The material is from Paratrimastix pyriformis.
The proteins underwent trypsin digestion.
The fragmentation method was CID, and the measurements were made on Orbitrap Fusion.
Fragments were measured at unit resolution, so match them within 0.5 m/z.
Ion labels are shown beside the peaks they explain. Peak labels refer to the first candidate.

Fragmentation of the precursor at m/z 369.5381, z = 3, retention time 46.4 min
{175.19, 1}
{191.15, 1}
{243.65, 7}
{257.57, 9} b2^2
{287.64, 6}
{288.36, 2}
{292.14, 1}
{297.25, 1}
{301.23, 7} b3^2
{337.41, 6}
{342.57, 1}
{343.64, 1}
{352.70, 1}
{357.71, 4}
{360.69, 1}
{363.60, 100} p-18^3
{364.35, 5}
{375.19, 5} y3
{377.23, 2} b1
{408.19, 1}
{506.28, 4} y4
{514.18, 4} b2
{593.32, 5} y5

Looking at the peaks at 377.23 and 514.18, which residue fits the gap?
It works out to 136.95, which fits histidine (H) (residue mass 137.06).

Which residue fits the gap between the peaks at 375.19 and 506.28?
It works out to 131.09, which fits methionine (M) (residue mass 131.04).

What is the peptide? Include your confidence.
(tmt)-FHSMTVR - 98%

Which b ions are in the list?
b1, b2 and b3.

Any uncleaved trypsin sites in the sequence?
No, none.

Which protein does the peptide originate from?
Arsenite methyltransferase (PAPYR_6075, A0ABQ8UL97), residues 256 to 262.